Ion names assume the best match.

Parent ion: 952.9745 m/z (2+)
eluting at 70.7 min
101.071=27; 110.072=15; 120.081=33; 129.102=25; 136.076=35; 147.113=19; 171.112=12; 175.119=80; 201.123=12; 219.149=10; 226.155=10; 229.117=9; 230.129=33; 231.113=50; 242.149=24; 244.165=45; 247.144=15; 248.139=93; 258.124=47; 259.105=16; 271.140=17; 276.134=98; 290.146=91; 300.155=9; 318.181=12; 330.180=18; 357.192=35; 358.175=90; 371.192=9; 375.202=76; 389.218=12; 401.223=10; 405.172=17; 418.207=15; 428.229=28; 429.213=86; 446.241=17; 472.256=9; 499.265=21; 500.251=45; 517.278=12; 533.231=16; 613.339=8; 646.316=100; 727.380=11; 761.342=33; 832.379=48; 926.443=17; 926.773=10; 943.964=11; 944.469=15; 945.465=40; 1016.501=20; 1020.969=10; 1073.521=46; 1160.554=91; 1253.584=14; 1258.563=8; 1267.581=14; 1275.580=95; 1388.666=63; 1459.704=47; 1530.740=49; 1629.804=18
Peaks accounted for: 175.119 (y1 +R); 290.146 (y2 +D); 405.172 (y3 +D); 533.231 (y4 +Q); 646.316 (y5 +L); 761.342 (y6 +D); 832.379 (y7 +A); 945.465 (y8 +L); 1016.501 (y9 +A); 1073.521 (y10 +G); 1160.554 (y11 +S); 1275.580 (y12 +D); 1388.666 (y13 +L); 1459.704 (y14 +A); 1530.740 (y15 +A); 1629.804 (y16 +V); 276.134 (b2 +QF); 375.202 (b3 +V); 446.241 (b4 +A); 517.278 (b5 +A); 1258.563 (y12-17); 258.124 (b2-18); 259.105 (b2-17); 357.192 (b3-18); 358.175 (b3-17); 428.229 (b4-18); 429.213 (b4-17); 499.265 (b5-18); 500.251 (b5-17); 613.339 (b6-17); 727.380 (b7-18); 101.071 (a1); 248.139 (a2); 943.964 (p-18^2); 171.112 (VA internal); 201.123 (LD-28 internal); 219.149 (FV-28 internal); 229.117 (LD internal); 242.149 (LQ internal); 247.144 (FV internal); 300.155 (ALD internal); 318.181 (FVA internal); 371.192 (AALD internal); 389.218 (FVAA internal); 120.081 (immonium F); 944.469 (p-18^2 iso1)
Likeliest peptide: QFVAALDSGALADLQDDR - confident, 99%
Molecular formula: C81H129N23O30
Calculated mass: 1903.9276 Da
Mass error: +3.6 ppm
Backbone bonds with an ion: 16 of 17
Source protein: Transient receptor potential cation channel protein painless (pain, Q9W0Y6)
Taxon: Drosophila melanogaster
Observed mass: 1903.934 Da

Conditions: Species: Drosophila melanogaster. The enzyme used for digestion was trypsin. For these measurements the instrument was Q Exactive and fragmentation was done by HCD.